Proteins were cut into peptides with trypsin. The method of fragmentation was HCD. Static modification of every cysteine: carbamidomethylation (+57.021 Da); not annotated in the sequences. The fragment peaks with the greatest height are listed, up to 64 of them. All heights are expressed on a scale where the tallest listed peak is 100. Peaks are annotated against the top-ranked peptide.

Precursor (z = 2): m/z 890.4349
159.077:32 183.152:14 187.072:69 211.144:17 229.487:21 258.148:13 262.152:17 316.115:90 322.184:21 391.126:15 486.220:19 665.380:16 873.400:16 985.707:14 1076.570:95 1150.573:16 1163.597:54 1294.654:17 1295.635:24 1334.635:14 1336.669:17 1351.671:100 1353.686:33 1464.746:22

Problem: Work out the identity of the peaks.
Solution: 159.077 = a2; 187.072 = b2; 316.115 = b3; 322.184 = y2; 486.220 = b5; 665.380 = y5; 1076.570 = y8; 1163.597 = y9; 1294.654 = y10; 1334.635 = y11-17; 1351.671 = y11; 1464.746 = y12

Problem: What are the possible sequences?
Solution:
* DAEIGMSPWQVMLFR (99%)

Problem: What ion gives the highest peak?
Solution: The annotation at m/z 1351.671 is y11, which stands for the last 11 residues (GMSPWQVMLFR), charge 1+.

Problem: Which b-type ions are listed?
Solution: b2, b3 and b5.